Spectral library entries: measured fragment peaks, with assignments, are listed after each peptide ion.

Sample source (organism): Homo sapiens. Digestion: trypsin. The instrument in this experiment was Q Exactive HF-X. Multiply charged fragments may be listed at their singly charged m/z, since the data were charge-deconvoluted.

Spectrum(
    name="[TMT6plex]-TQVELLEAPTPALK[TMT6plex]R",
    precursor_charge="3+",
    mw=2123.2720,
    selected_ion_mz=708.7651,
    ions={101.071: (6, "Q immonium"), 102.055: (11, "E immonium"), 110.072: 17, 120.081: 11, 136.076: 6, 155.126: 7, 156.124: 8, 158.137: 5, 159.092: 7, 171.113: 5, 173.150: 9, 175.119: (18, "y1"), 175.157: 5, 176.160: 7, 181.098: 7, 186.153: 5, 188.160: 6, 199.108: 4, 230.171: (100, "cleaved tag"), 243.135: 5, 244.130: 10, 248.182: 13, 303.224: (4, "a1"), 315.260: 6, 331.219: (6, "b1"), 343.255: 7, 376.277: 10, 386.261: 4, 459.278: (12, "b2"), 472.298: 6, 473.330: 21, 487.311: 8, 558.347: (7, "b3"), 687.389: (32, "b4"), 796.529: (9, "y5-NH3"), 800.474: (30, "b5"), 801.563: 6, 813.553: (18, "y5"), 829.556: 6, 913.555: (11, "b6"), 985.076: 4, 1011.654: (31, "y7"), 1042.601: (11, "b7"), 1082.692: (28, "y8"), 1113.639: (5, "b8"), 1199.784: 4, 1211.736: (7, "y9"), 1261.763: 4, 1316.860: 6, 1325.824: 4, 1476.879: 7, 1592.905: (11, "b13"), 1632.998: 17, 1676.036: 4, 1748.024: 25, 1967.159: 7, 1970.162: 8, 2080.266: 10, 2107.275: 6, 2125.289: 49, 2190.344: 20, 2289.413: 5, 2346.467: 5, 2631.602: 8}
)
Probability correct: 99%

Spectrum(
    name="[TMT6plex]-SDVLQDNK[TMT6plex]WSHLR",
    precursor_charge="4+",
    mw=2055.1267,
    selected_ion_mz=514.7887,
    ions={101.071: (10, "Q immonium"), 102.055: 3, 110.072: (18, "H immonium"), 112.087: (2, "R-NH3 immonium"), 120.081: 4, 136.076: 5, 158.093: (2, "y1-NH3"), 159.092: (9, "W immonium"), 173.150: 2, 175.119: (18, "y1"), 197.129: 5, 213.135: (2, "y3++"), 214.509: 2, 223.156: (2, "internal HL-CO"), 225.099: (4, "internal SH"), 230.171: (39, "cleaved tag"), 248.182: 4, 251.153: (3, "internal HL"), 271.177: (2, "y2-NH3"), 288.204: (16, "y2"), 313.245: 3, 317.203: (4, "b1"), 343.255: 4, 358.230: 2, 360.245: 4, 376.277: 9, 394.189: 2, 408.237: (3, "y3-NH3"), 414.223: (3, "b2-H2O"), 425.264: (5, "y3"), 430.287: 2, 432.230: (100, "b2"), 459.280: 2, 472.310: (2, "internal NK[TMT6plex]"), 487.308: 2, 503.304: (10, "a3"), 504.337: 2, 512.295: (10, "y4"), 523.345: 2, 531.299: (54, "b3"), 587.336: (4, "internal DNK[TMT6plex]"), 616.388: (3, "a4"), 624.394: 5, 644.384: (13, "b4"), 681.349: (3, "y5-NH3"), 715.397: (3, "internal QDNK[TMT6plex]"), 737.478: 2, 828.574: 3, 1014.557: 4, 1055.633: (4, "y6"), 1128.583: 5, 1169.677: (16, "y7"), 1239.613: 4, 1248.683: 3, 1256.642: 5, 1267.680: (2, "y8-NH3"), 1284.705: (17, "y8"), 1378.717: 3, 1395.740: (22, "y9-NH3"), 1413.767: 11, 1444.948: 4, 1472.944: 4, 1515.986: 4, 1543.991: 4}
)
Probability correct: 99%

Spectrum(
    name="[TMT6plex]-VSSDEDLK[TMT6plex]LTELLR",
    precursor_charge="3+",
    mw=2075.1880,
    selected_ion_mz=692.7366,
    ions={101.071: 4, 102.055: (9, "E immonium"), 110.072: 13, 112.087: (4, "R-NH3 immonium"), 116.071: 4, 120.081: 16, 136.076: 6, 158.093: (8, "y1-NH3"), 173.150: 7, 175.120: (48, "y1"), 176.160: 6, 186.154: 5, 188.160: 6, 230.171: (100, "cleaved tag"), 243.135: 4, 248.182: 15, 271.177: (6, "y2-NH3"), 288.204: (4, "y2"), 301.245: (28, "a1"), 329.240: (40, "b1"), 376.277: 26, 401.289: (11, "y3"), 416.272: (16, "b2"), 442.324: 9, 447.314: 5, 475.346: 9, 564.344: 9, 618.332: (17, "b4"), 631.380: (4, "y5"), 665.391: 13, 744.468: (6, "y6"), 747.371: (7, "b5"), 862.402: (23, "b6"), 876.408: 5, 877.411: 5, 1025.590: 6, 1058.685: 6, 1060.691: 5, 1071.691: 5, 1180.712: 17, 1214.808: (38, "y8"), 1277.703: 5, 1304.752: (4, "a8"), 1332.746: (19, "b8"), 1445.831: (7, "b9"), 1459.885: 13, 1547.882: 7, 1591.844: 5, 1634.920: 6, 1648.930: 5, 1658.909: (4, "b11-NH3"), 1676.925: 22, 1747.972: (14, "y13"), 1762.952: 7, 1790.009: 6, 1848.040: 6, 1902.064: 12, 1905.068: 7, 1920.081: 68, 2059.191: 4, 2077.204: 95, 2091.186: 14, 2259.278: 17, 2359.345: 7}
)
Probability correct: 99%